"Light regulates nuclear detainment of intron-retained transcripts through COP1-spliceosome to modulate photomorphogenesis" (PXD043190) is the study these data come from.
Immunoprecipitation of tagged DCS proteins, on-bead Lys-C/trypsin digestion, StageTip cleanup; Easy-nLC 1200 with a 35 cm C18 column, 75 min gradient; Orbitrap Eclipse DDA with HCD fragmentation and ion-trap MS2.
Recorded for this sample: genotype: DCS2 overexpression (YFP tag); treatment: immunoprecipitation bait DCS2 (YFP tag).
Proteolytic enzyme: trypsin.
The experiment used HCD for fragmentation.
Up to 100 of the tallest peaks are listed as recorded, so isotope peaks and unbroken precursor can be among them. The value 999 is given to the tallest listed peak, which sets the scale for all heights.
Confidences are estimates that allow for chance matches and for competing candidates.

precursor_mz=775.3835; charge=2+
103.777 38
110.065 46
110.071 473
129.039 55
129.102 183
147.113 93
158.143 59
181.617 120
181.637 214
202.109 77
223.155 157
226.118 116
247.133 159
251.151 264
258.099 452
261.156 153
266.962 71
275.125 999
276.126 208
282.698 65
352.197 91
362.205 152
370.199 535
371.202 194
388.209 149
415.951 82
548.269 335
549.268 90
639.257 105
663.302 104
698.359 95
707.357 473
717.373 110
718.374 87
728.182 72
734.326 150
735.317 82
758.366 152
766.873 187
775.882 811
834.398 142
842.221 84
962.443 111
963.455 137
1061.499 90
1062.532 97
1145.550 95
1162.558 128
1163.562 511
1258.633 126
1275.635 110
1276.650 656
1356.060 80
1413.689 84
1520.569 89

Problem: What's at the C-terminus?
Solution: Lysine, symbol K.

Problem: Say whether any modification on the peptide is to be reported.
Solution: None to report.

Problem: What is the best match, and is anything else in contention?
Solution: HHLTVEVADGETNK - confident

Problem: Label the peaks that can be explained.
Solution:
147.11 y1
261.16 y2
362.21 y3
548.27 y5
663.30 y6
734.33 y7
962.44 y9
1061.50 y10
1162.56 y11
1275.64 y12
275.13 b2
388.21 b3
717.37 b6
129.10 y1-H2O
1145.55 y11-NH3
1258.63 y12-NH3
370.20 b3-H2O
247.13 a2
766.87 precursor-NH3^2
223.16 internal-HL-CO
251.15 internal-HL
352.20 internal-HLT
110.07 imm. H
276.13 b2 iso1
371.20 b3-H2O iso1
549.27 y5 iso1
718.37 b6 iso1

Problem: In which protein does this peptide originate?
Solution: Cysteine proteinase inhibitor 1 (CYS1, Q945Q1), residues 62 to 75 (not unique: other genes encoding it, 2).

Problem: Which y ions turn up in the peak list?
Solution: y1, y2, y3, y5, y6, y7, y9, y10, y11 and y12.

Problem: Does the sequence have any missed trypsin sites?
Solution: Zero.

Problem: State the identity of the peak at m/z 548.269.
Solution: m/z 548.269 is identified as y5, representing the last 5 residues (GETNK), charge 1+.